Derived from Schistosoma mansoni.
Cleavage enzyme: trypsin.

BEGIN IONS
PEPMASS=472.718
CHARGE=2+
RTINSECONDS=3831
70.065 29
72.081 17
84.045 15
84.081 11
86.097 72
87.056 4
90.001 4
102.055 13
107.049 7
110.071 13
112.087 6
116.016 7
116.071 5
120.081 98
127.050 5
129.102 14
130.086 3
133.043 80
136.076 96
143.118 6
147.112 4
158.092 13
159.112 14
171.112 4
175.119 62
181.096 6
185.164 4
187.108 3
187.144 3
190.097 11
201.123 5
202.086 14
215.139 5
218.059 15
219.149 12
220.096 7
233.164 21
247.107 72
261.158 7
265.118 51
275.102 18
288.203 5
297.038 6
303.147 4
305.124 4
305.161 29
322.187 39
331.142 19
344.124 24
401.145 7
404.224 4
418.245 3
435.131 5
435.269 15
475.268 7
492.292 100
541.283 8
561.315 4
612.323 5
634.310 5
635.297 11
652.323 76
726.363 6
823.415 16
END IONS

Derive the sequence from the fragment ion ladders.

At charge 2+, a precursor m/z of 472.718 gives a neutral mass of 943.421 Da.

y-ion series, C-terminus onward, starting at 19.018 (water plus a proton):
y1 175.119: +156.101 = R
y2 322.187: +147.068 = F
y3 435.269: +113.082 = L/I
y4 492.292: +57.023 = G
y5 652.323: +160.031 = C(+57.02)
Gap between the last y ion and the whole peptide (MH+): 292.11 = a gap that may be E + Y (this step gives no order)

From these steps alone: <gap 292.11>C(+57.02)GLFR. L is written for L/I.

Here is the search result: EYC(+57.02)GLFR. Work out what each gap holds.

EY accounts for the 292.11 gap (calc. 292.106).
The peptide's calculated mass is 943.422 Da.

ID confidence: 99%
Explained peaks: 84.045 = immonium E-H2O | 86.097 = immonium L/I | 102.055 = a1 | 112.087 = immonium R-NH3 | 120.081 = immonium F | 133.043 = immonium C(cam) | 136.076 = immonium Y | 143.118 = internal-GL-CO | 158.092 = y1-NH3 | 171.112 = internal-GL | 175.119 = y1 | 218.059 = internal-C(+57.02)G | 265.118 = a2 | 275.102 = b2-H2O | 305.161 = y2-NH3 | 322.187 = y2 | 331.142 = internal-C(+57.02)GL | 418.245 = y3-NH3 | 435.131 = b3-H2O | 435.269 = y3 | 475.268 = y4-NH3 | 492.292 = y4 | 635.297 = y5-NH3 | 652.323 = y5
Further peaks fit a co-eluting peptide: FLFVSPNAHQTR/3 at m/z 472.92, with 261.158 = b2 | 404.224 = y3 | 541.283 = y4 | 612.323 = y5 | 726.363 = y6 | 823.415 = y7